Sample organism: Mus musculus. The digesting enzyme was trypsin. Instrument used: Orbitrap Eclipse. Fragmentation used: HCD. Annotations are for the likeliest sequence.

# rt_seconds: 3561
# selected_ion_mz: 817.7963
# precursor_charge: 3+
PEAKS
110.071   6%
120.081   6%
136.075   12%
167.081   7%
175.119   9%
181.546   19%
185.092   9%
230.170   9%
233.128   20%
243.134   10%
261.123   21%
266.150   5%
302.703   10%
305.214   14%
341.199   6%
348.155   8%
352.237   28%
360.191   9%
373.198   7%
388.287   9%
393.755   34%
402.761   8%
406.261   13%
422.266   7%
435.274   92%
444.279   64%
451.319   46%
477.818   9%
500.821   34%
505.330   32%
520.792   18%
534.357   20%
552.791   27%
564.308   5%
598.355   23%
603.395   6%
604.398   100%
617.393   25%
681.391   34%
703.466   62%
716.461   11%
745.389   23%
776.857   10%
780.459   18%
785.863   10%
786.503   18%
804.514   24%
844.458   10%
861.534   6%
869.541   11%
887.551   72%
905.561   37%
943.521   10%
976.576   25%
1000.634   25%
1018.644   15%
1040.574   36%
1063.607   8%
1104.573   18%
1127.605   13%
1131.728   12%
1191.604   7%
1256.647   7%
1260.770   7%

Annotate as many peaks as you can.
136.075 [imm Y], 167.081 [internal SP-H2O], 185.092 [internal SP], 233.128 [internal PY-CO], 243.134 [internal LE], 261.123 [internal PY], 305.214 [whole tag], 341.199 [y_3-CH4SO++], 348.155 [internal SPY], 360.191 [internal PYV], 373.198 [y_3++], 406.261 [b_1], 451.319 [y_1], 505.330 [b_2], 520.792 [y_6-CH4SO++], 534.357 [y_2-CH4SO], 552.791 [y_6++], 598.355 [y_2], 604.398 [b_3], 681.391 [y_3-CH4SO], 703.466 [b_4], 745.389 [y_3], 780.459 [y_4-CH4SO], 786.503 [b_5-H2O], 804.514 [b_5], 844.458 [y_4], 887.551 [b_6-H2O], 905.561 [b_6], 943.521 [y_5-CH4SO], 1000.634 [b_7-H2O], 1018.644 [b_7], 1040.574 [y_6-CH4SO], 1104.573 [y_6], 1127.605 [y_7-CH4SO], 1131.728 [b_8], 1191.604 [y_7], 1256.647 [y_8-CH4SO], 1260.770 [b_9]

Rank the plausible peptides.
1. [TMTpro]-TVVVTTILESPYVM[Oxidation]M[Oxidation]K[TMTpro] (confidence 99%)

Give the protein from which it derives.
Glutamate receptor 2 (Gria2, P23819), residues 415 to 430.

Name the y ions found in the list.
y1, y2, y3, y4, y6 and y7.

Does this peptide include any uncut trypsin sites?
No, none.

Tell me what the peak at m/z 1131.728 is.
The ion b_8 gives the peak at m/z 1131.728; it corresponds to the first 8 residues (TVVVTTIL), charge 1+.